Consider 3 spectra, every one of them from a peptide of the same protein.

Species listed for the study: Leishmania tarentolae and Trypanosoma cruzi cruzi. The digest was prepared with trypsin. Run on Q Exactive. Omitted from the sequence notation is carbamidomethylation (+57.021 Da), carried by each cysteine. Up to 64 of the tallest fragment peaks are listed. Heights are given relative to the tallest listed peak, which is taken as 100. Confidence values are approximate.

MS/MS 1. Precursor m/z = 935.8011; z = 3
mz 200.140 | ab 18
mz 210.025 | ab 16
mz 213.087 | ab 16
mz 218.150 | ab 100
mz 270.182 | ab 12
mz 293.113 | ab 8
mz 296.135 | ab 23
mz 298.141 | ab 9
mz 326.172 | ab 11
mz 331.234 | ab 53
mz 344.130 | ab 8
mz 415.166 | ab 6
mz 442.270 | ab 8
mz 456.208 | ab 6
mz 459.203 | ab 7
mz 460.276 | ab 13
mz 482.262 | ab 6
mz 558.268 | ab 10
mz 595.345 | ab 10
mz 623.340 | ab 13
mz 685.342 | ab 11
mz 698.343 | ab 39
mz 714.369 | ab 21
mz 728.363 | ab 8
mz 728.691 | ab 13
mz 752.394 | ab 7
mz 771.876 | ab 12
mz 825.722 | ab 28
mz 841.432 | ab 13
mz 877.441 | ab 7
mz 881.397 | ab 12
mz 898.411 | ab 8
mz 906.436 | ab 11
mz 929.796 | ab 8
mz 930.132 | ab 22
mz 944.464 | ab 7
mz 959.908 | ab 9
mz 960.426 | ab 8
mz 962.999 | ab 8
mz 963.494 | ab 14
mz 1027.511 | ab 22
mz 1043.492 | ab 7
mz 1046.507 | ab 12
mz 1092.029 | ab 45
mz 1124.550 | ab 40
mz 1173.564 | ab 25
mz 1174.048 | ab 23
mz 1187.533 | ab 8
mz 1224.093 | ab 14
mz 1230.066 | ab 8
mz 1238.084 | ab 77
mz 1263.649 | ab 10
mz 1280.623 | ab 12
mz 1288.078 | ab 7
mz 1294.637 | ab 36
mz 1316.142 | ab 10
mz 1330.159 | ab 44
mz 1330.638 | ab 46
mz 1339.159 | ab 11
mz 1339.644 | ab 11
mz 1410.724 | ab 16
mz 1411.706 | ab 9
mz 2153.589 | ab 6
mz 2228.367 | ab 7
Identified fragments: 218.150: y2; 331.234: y3; 460.276: y4; 623.340: y5; 1263.649: y11; 1410.724: y12; 841.432: y14++; 1046.507: y18++; 296.135: b3; 459.203: b4; 558.268: b5; 714.369: b6; 1124.550: b10; 698.343: b12++; 771.876: b13++; 906.436: b16++; 962.999: b17++; 1027.511: b18++; 1092.029: b19++; 1173.564: b20++; 1238.084: b21++; 1294.637: b22++; 1330.159: b23++; 200.140: y2-H2O; 442.270: y4-H2O; 929.796: parent-H2O+++; 930.132: parent-NH3+++; 293.113: int(EY); 963.494: b17++ iso1
Top hit: SAHYVRPPTDRDFPATIEEYELAK
Confidence: very high

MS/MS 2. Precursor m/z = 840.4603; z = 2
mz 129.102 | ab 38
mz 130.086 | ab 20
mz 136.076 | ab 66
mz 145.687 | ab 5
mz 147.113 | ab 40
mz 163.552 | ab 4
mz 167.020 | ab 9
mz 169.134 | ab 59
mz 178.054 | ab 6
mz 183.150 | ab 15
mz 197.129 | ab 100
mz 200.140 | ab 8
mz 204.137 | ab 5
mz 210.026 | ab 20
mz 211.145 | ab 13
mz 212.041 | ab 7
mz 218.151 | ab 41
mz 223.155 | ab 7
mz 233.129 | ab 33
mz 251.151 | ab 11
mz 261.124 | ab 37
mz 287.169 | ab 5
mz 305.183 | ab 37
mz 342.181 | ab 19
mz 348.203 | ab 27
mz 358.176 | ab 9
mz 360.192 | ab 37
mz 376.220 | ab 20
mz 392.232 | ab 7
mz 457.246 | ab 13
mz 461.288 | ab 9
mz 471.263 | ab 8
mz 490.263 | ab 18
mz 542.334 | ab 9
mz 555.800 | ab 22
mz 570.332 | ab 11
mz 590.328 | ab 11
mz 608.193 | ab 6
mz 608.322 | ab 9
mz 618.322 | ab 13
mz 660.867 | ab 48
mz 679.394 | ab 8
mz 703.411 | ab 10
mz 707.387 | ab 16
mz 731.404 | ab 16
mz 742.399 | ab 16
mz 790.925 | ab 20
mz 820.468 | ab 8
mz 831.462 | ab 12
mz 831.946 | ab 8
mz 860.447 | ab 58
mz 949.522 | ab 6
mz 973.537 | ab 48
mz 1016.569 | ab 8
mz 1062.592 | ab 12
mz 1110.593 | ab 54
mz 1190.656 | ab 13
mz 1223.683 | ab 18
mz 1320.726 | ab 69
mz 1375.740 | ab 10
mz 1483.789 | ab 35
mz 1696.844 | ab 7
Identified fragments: 147.113: y1; 218.151: y2; 305.183: y3; 376.220: y4; 490.263: y5; 618.322: y6; 731.404: y7; 860.447: y8; 973.537: y9; 1110.593: y10; 555.800: y10++; 1223.683: y11; 1320.726: y12; 660.867: y12++; 1483.789: y13; 742.399: y13++; 790.925: y14++; 197.129: b2; 360.192: b3; 457.246: b4; 570.332: b5; 707.387: b6; 820.468: b7; 949.522: b8; 1062.592: b9; 1190.656: b10; 1375.740: b12; 129.102: y1-H2O; 130.086: y1-NH3; 200.140: y2-H2O; 287.169: y3-H2O; 342.181: b3-H2O; 169.134: a2; 542.334: a5; 679.394: a6; 831.462: parent-H2O++; 831.946: parent-NH3++; 183.150: int(PL-CO); 211.145: int(PL); 223.155: int(LH-CO); 233.129: int(PY-CO); 251.151: int(LH); 261.124: int(PY); 348.203: int(PLH); 358.176: int(PYP); 461.288: int(PLHI); 471.263: int(PYPL); 590.328: int(PLHIE); 608.322: int(PYPLH); 703.411: int(PLHIEL); 136.076: imm. Y
Top hit: VPYPLHIELQNASAK
Confidence: very high

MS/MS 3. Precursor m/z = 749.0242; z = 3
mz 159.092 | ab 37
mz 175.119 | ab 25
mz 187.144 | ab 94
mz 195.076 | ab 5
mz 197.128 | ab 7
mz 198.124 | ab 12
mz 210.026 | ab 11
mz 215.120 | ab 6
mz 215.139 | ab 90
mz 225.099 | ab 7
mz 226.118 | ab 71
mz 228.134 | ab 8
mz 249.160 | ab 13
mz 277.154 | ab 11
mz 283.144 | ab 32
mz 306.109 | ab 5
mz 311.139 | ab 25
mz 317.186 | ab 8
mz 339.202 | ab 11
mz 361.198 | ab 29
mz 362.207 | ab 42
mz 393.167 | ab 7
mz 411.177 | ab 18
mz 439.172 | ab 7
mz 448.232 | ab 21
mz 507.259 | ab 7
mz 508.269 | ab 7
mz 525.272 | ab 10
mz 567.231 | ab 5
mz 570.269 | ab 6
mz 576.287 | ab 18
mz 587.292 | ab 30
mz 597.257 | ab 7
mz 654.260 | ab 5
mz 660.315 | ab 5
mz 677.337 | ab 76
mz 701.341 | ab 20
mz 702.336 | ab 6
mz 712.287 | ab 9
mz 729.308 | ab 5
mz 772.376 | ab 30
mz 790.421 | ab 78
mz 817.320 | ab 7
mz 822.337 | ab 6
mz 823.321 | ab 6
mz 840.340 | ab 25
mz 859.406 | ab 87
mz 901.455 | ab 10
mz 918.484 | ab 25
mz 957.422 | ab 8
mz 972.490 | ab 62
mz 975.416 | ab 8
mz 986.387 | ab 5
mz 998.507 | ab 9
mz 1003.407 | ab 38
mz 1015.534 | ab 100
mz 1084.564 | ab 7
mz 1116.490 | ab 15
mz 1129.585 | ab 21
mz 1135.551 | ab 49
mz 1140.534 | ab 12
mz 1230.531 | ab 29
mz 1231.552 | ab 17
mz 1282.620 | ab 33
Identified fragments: 175.119: y1; 361.198: y2; 448.232: y3; 576.287: y4; 677.337: y5; 790.421: y6; 918.484: y7; 1015.534: y8; 508.269: y8++; 1129.585: y9; 411.177: b3; 597.257: b4; 712.287: b5; 840.340: b6; 1003.407: b7; 1116.490: b8; 1230.531: b9; 660.315: y5-NH3; 901.455: y7-NH3; 998.507: y8-NH3; 393.167: b3-H2O; 822.337: b6-H2O; 823.321: b6-NH3; 986.387: b7-NH3; 975.416: a7; 198.124: int(PQ-CO); 225.099: int(SH); 226.118: int(PQ); 228.134: int(LN); 249.160: int(YL-CO); 277.154: int(YL); 339.202: int(PQI); 439.172: int(HWD); 567.231: int(HWDQ); 159.092: imm. W
Top hit: WSHWDQYLNPQITQSWR
Confidence: very high
Likely interfering peptide: TLFYLSANPEWR (2+, m/z 748.88): 215.139: b2; 362.207: b3; 525.272: b4; 587.292: y4; 701.341: y5; 772.376: y6; 859.406: y7; 972.490: y8; 1135.551: y9; 1282.620: y10

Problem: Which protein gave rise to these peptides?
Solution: Large ribosomal subunit protein uL15/eL18 domain-containing protein (LtaPh_1600200, A0A640KE63, Leishmania tarentolae).

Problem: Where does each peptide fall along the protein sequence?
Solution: WSHWDQYLNPQITQSWR (129-145), VPYPLHIELQNASAK (276-290), SAHYVRPPTDRDFPATIEEYELAK (367-390).

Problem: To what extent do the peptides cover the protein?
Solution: A total of 56 of 424 residues (13%).